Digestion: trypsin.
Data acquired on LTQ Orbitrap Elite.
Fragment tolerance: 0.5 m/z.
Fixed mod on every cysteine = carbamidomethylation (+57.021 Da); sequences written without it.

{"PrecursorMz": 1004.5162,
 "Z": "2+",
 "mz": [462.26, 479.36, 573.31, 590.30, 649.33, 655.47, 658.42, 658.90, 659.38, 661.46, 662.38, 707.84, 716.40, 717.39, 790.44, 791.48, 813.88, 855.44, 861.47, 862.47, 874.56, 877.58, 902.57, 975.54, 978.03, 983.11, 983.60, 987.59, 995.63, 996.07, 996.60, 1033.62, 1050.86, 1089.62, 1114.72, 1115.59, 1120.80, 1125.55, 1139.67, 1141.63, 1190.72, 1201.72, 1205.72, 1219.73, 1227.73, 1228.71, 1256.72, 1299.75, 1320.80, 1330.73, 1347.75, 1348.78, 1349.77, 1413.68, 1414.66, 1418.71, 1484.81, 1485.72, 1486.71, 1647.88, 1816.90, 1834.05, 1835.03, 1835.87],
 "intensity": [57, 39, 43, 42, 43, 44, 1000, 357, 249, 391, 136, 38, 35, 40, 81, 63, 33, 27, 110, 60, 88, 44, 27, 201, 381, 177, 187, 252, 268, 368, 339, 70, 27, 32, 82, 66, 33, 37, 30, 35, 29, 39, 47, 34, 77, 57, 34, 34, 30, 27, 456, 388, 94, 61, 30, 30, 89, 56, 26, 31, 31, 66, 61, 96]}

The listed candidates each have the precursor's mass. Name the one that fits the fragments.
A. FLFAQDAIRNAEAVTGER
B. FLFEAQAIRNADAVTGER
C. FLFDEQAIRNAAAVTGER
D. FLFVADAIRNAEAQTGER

Candidate D, FLFVADAIRNAEAQTGER.

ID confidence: confident, 99%
Annotated peaks: 658.42 (y12^2+), 1347.75 (b12), 661.46 (y6), 1348.78 (b12 isotope), 995.63 (p-18^2+), 975.54 (y9), 662.38 (y6 isotope), 861.47 (y8), 1484.81 (y14-17), 874.56 (y16^2+), 1114.72 (y10-17), 790.44 (y7), 1227.73 (y11-17), 1033.62 (b9), 1834.05 (b17), 1115.59 (y10-17 isotope), 1413.68 (y13-17), 1835.03 (b17 isotope), 862.47 (y8 isotope), 1228.71 (y11-17 isotope), 462.26 (y4), 1485.72 (y14-17 isotope), 877.58 (b8), 573.31 (y5-17), 590.30 (y5), 479.36 (a4), 1201.72 (b11-17), 1647.88 (b15), 1816.90 (b17-17), 1414.66 (y13-17 isotope), 1418.71 (b13), 1190.72 (a11), 1330.73 (b12-17)